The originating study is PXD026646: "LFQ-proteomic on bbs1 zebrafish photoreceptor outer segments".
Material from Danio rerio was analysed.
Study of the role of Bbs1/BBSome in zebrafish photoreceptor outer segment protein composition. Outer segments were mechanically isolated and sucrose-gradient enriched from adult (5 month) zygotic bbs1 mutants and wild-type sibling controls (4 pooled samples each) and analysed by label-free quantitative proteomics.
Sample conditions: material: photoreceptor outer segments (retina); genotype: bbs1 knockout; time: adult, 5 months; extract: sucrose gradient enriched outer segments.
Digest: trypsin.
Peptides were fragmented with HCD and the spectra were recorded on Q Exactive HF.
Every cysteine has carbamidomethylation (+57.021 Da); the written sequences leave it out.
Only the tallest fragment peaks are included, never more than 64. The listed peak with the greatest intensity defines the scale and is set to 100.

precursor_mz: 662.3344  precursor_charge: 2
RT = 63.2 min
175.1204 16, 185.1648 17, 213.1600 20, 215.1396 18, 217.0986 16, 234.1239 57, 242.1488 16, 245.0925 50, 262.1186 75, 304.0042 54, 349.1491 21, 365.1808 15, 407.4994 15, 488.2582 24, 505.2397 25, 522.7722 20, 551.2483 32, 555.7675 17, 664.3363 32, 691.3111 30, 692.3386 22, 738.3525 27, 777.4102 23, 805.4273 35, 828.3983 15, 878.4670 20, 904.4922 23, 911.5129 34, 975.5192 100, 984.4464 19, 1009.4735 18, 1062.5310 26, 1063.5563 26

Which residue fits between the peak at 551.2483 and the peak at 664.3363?
The two peaks differ by 113.0880; this matches leucine or isoleucine (L/I), residue mass 113.0841.

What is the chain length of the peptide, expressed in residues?
Peptide length = 12 residues.

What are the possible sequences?
1. NFSPTLIADM(ox)AK (confidence 0.99)

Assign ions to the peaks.
y(3) 365.18, y(5) 551.25, y(6) 664.34, y(7) 777.41, y(8) 878.47, y(9) 975.52, y(9) 2+ 488.26, y(10) 1062.53, b(2) 262.12, b(3) 349.15, y(9)-CH4SO 911.51, y(10)-H2O 2+ 522.77, b(2)-NH3 245.09, a(2) 234.12, int. TL 215.14